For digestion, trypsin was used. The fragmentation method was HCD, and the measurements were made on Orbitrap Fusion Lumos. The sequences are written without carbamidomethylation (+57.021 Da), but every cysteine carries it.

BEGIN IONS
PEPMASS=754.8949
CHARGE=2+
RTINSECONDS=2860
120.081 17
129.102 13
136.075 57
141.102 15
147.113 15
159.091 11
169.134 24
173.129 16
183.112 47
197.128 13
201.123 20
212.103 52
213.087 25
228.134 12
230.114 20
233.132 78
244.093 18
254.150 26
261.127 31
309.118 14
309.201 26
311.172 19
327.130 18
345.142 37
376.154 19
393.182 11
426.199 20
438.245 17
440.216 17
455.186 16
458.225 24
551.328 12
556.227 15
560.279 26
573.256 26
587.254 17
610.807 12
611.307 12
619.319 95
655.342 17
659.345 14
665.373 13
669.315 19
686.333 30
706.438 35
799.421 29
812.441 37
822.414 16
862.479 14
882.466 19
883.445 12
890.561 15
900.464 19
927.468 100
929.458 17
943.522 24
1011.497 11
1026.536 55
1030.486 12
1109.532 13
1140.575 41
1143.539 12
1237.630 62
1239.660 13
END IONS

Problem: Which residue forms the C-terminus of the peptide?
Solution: Lysine, symbol K.

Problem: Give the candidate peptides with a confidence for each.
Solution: ISAPNVDFNLEGPK(+8) (confidence 0.99)

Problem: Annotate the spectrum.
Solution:
120.081  imm. F
173.129  a2
183.112  b2-18
201.123  b2
254.150  b3-18
309.201  y3
311.172  int. PNV
426.199  int. PNVD
438.245  y4
551.328  y5
610.807  y11-17^2+
611.307  y11-17^2+ M+1
619.319  y11^2+
665.373  y6
812.441  y7
927.468  y8
1026.536  y9
1140.575  y10
1237.630  y11